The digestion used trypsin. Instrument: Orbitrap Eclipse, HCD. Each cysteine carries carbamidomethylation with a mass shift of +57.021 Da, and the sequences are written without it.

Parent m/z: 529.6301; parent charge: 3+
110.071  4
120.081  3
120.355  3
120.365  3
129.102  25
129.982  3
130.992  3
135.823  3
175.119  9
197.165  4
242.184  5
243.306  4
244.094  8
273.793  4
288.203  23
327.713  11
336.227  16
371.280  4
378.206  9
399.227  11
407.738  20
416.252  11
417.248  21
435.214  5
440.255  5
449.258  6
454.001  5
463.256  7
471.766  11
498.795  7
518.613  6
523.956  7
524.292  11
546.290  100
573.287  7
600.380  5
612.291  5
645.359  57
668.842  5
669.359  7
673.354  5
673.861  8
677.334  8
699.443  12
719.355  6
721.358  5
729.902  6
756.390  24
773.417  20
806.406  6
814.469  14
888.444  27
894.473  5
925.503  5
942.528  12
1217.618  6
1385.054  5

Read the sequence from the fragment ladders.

With m/z 529.6301 and charge 3+, the precursor has a neutral mass of 1585.868 Da.

y series, read from the C-terminus, beginning at water plus a proton (19.018):
y1 175.119: +156.101 = R
y2 288.203: +113.084 = L/I
y3 417.248: +129.045 = E
y4 546.290: +129.042 = E
y5 645.359: +99.069 = V
y6 773.417: +128.058 = Q
y7 888.444: +115.027 = D
y 1217.618: +329.174 = a gap (residues unknown)
How far from the last y ion to MH+? 369.26 = a gap (residues unknown)

b series from the N-terminal end, starting value H+ (1.007):
b2 242.184: +241.177 = a gap that may be K + L/I (this step gives no order)
b 600.380: +358.196 = a gap (residues unknown)
b 699.443: +99.063 = V
b 814.469: +115.026 = D
b 942.528: +128.059 = Q

From b 242.184, y 1217.618 and the neutral mass: 128.08 = K
From b 600.380, y 1217.618 and the neutral mass: 230.11 = a gap that may be M + V (this step gives no order)

Reading, N- to C-terminus: <241.177>K<230.11>VDQVEELR (unresolved stretches are given as masses). I and L are not distinguished.

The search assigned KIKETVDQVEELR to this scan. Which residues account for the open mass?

241.177: KI, 241.179 by calculation
230.11: ET, 230.090 by calculation
Peptide mass: 1585.868 Da (calculated).

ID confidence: secure, 99%
Explained peaks:
546.290	y4+
645.359	y5+
888.444	y7+
756.390	y6-NH3+
288.203	y2+
417.248	y3+
407.738	b7++
773.417	y6+
814.469	b7+
942.528	b8+
699.443	b6+
471.766	b8++
524.292	prec-NH3+++ M+1
378.206	y6-H2O++
175.119	y1+
673.861	y11++ M+1
244.094	DQ internal
463.256	b8-NH3++
523.956	prec-NH3+++
1217.618	y10+
729.902	y12++
673.354	y11++
600.380	b5+
242.184	b2+
925.503	b8-NH3+